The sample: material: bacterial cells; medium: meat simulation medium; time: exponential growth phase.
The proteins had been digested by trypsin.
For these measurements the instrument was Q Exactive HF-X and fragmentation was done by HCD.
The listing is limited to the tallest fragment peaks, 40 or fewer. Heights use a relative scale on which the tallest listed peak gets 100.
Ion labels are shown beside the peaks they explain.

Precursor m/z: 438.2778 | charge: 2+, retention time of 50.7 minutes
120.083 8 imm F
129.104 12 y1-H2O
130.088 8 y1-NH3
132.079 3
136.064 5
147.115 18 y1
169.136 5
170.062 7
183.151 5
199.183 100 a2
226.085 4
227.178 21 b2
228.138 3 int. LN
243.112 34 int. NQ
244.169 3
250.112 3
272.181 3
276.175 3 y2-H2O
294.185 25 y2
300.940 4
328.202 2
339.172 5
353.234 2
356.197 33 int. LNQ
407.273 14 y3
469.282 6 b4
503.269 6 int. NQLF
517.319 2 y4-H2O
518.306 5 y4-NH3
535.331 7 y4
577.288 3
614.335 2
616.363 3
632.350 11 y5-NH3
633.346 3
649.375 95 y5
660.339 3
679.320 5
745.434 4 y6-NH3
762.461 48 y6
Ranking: {"LLNQLFK": 0.99}
PTMs: none
Chemical formula: C42H70N10O10
Mass error: +15.3 ppm
Matched intensity: 87%
Cleavages seen: 6 of 6
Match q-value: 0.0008
Precursor neutral mass: 874.541 Da
Residues whose order the peaks leave open: none